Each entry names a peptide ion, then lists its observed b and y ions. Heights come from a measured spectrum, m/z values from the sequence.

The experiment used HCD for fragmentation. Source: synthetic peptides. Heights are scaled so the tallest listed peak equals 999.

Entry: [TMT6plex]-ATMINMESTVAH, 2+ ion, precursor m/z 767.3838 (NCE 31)
156.08/999 y1
227.11/609 y2
301.21/70 b1
326.18/90 y3
402.26/50 b2
427.23/40 y4
514.26/60 y5
533.30/140 b3
646.38/250 b4
760.42/420 b5
891.46/190 b6
1020.51/230 b7
1107.54/100 b8
1208.59/180 b9
1307.65/130 b10
1378.69/240 b11

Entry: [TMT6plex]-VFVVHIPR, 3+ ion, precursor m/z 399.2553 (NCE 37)
175.12/320 y1
261.66/210 y4 2+
272.17/599 y2
311.20/10 y5 2+
329.24/519 b1
385.26/300 y3
406.26/10 b5 2+
476.31/999 b2
522.31/390 y4
575.38/569 b3
621.38/110 y5
674.44/200 b4
720.45/10 y6
867.52/20 y7

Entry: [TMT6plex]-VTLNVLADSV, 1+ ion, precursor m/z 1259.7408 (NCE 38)
329.24/500 b1
430.29/579 b2
543.37/340 b3
657.41/999 b4
756.48/340 b5
869.57/130 b6
940.60/30 b7
1055.63/60 b8

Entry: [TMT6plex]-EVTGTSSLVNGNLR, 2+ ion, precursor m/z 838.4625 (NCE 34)
175.12/500 y1
288.20/100 y2
359.21/999 b1
458.28/729 b2
559.33/410 b3
573.31/120 y5
616.35/130 b4
672.38/130 y6
717.40/210 b5
785.46/80 y7
872.49/400 y8
891.46/270 b7
959.53/220 y9
1004.55/270 b8
1103.61/230 b9
1117.60/360 y11
1218.64/789 y12
1317.71/519 y13
1388.72/130 b12
1501.81/200 b13

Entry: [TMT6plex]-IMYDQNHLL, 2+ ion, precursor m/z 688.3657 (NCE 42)
132.10/20 y1
245.19/30 y2
343.25/599 b1
382.24/60 y3
474.29/629 b2
566.28/30 b7 2+
637.36/290 b3
752.39/999 b4
880.44/509 b5
994.49/490 b6

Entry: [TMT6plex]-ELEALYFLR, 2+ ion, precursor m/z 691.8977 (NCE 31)
175.12/999 y1
288.20/80 y2
359.21/579 b1
435.27/80 y3
472.30/210 b2
598.33/110 y4
601.34/410 b3
672.38/420 b4
711.42/80 y5
782.46/380 y6
785.46/799 b5
911.50/200 y7
948.52/659 b6
1024.58/370 y8
1095.59/390 b7
1208.68/180 b8

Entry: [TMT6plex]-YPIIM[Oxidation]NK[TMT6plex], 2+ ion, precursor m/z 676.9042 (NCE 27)
375.72/20 y4 2+
376.28/60 y1
393.23/999 b1
480.79/260 y6 2+
490.32/50 y2
603.37/90 b3
637.35/70 y3
716.45/60 b4
750.44/40 y4
863.49/20 b5
960.57/310 y6

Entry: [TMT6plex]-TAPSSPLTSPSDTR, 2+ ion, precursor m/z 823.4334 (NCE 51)
175.12/450 y1
276.17/999 y2
331.22/589 b1
391.19/20 y3
402.26/340 b2
499.31/20 b3
575.28/50 y5
586.34/100 b4
662.31/20 y6
673.37/120 b5
763.36/20 y7
973.49/10 y9